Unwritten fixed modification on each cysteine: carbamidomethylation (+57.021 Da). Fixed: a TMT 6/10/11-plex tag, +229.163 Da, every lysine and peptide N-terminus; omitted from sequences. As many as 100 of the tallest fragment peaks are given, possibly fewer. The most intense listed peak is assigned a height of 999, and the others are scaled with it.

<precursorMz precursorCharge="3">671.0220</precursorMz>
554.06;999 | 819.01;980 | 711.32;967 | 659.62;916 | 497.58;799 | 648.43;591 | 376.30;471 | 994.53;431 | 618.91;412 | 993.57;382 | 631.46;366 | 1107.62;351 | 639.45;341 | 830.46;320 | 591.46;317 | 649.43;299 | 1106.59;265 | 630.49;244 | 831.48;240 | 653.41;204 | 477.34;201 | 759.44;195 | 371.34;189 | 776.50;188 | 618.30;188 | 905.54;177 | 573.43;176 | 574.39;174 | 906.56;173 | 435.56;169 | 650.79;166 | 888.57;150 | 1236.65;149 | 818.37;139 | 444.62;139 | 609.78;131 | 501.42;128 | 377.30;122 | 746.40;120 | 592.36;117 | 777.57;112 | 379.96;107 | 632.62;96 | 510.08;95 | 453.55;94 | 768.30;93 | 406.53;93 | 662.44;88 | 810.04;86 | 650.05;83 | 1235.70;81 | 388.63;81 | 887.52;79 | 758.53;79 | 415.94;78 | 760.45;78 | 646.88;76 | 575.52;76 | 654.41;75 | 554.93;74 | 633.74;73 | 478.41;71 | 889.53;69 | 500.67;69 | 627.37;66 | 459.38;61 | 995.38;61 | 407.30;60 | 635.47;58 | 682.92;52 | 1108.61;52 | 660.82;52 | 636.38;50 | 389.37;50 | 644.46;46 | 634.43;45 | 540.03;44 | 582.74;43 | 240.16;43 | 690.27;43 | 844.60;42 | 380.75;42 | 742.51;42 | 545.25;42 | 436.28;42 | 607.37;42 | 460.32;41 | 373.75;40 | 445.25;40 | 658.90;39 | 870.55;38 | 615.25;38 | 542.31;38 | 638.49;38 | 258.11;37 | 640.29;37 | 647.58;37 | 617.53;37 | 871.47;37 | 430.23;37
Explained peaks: {"554.06": "b9++", "711.32": "b12++", "497.58": "b8++", "648.43": "y4+", "376.30": "y1+", "993.57": "b8+", "830.46": "b7+", "591.46": "y3+ or y8++", "649.43": "y4+ M+1", "1106.59": "b9+", "630.49": "y4-H2O+", "477.34": "y2+", "759.44": "b6+", "776.50": "y5+", "905.54": "y6+", "573.43": "y3-H2O+", "888.57": "y6-NH3+", "818.37": "b14++", "377.30": "y1+ M+1", "777.57": "y5+ M+1", "510.08": "y7++", "453.55": "y6++", "768.30": "b13++", "1235.70": "b10+", "887.52": "y6-H2O+", "758.53": "y5-H2O+", "415.94": "b7++", "760.45": "b6+ M+1", "478.41": "y2+ M+1", "889.53": "y6-NH3+ M+1", "459.38": "y2-H2O+"}
Candidate: AQADGSAYIEQGNTK
Confidence in the match: 99%
Competing matches: none close
Modified residues: only the fixed ones
Formula: C80[13C]8H141N21[15N]2O30
Error: +0.9 ppm
Intensity explained: 48%
Bond coverage: 9 of 14
Species: Homo sapiens
Order not shown by the fragments: A1-S6

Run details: Sample origin: Homo sapiens. Sample details: run type: fraction series; strain: Jurkat; material: cells; health: T-cell acute lymphoblastic leukemia cell line; time: 4 hours; tmt channels: vehicle (DMSO) x3, ALV1 1 µM, ALV2 1 µM; fraction: 13. Digestion enzyme: trypsin. Acquisition: CID on Orbitrap Fusion Lumos. Fragment tolerance: 0.5 m/z.